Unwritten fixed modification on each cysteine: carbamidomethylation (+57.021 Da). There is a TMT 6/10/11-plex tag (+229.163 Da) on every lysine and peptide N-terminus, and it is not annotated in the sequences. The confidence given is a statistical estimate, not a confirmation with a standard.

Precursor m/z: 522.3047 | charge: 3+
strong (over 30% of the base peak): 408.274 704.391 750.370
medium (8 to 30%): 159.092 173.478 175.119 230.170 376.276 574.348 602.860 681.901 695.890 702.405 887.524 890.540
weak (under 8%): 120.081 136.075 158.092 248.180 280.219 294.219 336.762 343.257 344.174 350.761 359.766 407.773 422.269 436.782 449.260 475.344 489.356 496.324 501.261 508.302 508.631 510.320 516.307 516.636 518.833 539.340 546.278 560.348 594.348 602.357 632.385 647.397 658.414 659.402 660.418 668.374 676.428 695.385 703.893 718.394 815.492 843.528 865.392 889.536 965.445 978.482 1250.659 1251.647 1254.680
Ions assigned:
y1	175.119
y4	546.278
y6	750.370
y7	865.392
y8	978.482
b1++	294.219
b2++	350.761
b3++	408.274
b4++	436.782
b5++	510.320
b6++	574.348
b7++	602.860
b8++	695.890
y1-NH3	158.092
y2-NH3	344.174
b7-NH3++	594.348
prec-H2O+++	516.307
prec-NH3+++	516.636
immonium F	120.081
immonium W	159.092
cleaved tag	230.170
First choice: KLDGFQGWR
Assignment confidence: very strong, 99%
Mods: only the fixed ones | Formula: C67[13C]8H115N17[15N]2O17 | Explained intensity: 42% | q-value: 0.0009 | Protein: Uncharacterized protein (CHLRE_09g408200v5, A8J4I2) | Observed mass: 1563.892 Da | Order not fixed by the main ion series: none

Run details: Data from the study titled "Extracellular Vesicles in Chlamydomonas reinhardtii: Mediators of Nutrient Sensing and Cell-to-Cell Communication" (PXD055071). Species of origin: Chlamydomonas reinhardtii. Experimental condition: material: extracellular vesicles from culture medium. Proteolysis: trypsin. Fragmentation by HCD; spectra measured on Orbitrap Fusion.